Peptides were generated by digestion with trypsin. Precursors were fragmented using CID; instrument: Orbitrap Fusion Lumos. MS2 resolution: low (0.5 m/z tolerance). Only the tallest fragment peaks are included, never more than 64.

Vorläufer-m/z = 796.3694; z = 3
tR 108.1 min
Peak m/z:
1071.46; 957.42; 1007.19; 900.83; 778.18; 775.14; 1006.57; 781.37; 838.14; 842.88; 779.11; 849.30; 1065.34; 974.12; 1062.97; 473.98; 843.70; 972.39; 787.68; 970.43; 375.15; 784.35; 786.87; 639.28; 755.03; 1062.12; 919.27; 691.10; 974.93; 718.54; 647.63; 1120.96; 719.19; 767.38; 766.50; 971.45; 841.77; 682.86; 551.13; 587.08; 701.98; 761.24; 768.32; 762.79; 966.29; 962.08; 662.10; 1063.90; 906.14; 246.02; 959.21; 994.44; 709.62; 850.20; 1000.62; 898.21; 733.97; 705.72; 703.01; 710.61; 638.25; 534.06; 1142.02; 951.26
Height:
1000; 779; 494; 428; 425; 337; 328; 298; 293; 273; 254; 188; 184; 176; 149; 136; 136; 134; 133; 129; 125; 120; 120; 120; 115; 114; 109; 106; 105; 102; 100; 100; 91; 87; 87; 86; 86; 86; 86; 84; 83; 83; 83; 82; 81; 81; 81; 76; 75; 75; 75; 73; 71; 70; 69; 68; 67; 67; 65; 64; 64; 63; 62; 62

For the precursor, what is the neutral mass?
2386.086 Da. Working: subtract the proton mass 1.00728 from the m/z, then multiply by 3.

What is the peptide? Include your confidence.
  NMEVLDPEHSGINLFDENWK, 99%

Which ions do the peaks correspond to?
691.10 [y5+] | 838.14 [y6+] | 951.26 [y7+] | 900.83 [y15++] | 957.42 [y16++] | 1007.19 [y17++] | 1071.46 [y18++] | 246.02 [b2+] | 375.15 [b3+] | 473.98 [b4+] | 587.08 [b5+] | 701.98 [b6+] | 719.19 [b13++] | 775.14 [b14++] | 849.30 [b15++] | 906.14 [b16++] | 1120.96 [b19++] | 709.62 [b13-H2O++] | 662.10 [y11++ or b12++] | 1065.34 [y8+ or b9+]

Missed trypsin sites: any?
Zero.